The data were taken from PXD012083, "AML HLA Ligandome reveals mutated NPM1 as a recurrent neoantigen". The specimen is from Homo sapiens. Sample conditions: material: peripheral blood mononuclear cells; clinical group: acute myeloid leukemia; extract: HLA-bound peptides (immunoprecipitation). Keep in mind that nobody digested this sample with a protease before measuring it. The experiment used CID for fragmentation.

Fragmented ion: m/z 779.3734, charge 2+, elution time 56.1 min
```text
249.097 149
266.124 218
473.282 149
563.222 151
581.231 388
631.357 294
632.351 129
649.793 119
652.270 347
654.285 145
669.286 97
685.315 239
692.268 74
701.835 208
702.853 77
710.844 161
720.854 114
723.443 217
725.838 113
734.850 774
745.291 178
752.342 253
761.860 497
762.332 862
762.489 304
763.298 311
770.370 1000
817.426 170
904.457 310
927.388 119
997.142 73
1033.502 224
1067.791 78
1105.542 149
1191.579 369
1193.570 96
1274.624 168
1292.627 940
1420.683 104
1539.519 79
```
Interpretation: HQTSAESWGTGRAVA 99%
Mods: none | Molecular formula: C65H100N22O23 | Error: -0.6 ppm | Matched intensity: 59% | Cleavages seen: 11 of 14 | Taxon: Homo sapiens | Precursor neutral mass: 1556.732 Da | Order not shown by the fragments: S4-A5, G9-T10, G11-R12
Explained peaks:
473.282,y5+
631.357,y7+
817.426,y8+
904.457,y9+
1033.502,y10+
1191.579,y12+
1292.627,y13+
1420.683,y14+
710.844,y14++
266.124,b2+
654.285,b6+
927.388,b8+
649.793,b12++
685.315,b13++
734.850,b14++
1274.624,y13-H2O+
701.835,y14-H2O++
249.097,b2-NH3+
563.222,b11-NH3++
725.838,b14-H2O++
770.370,parent-H2O++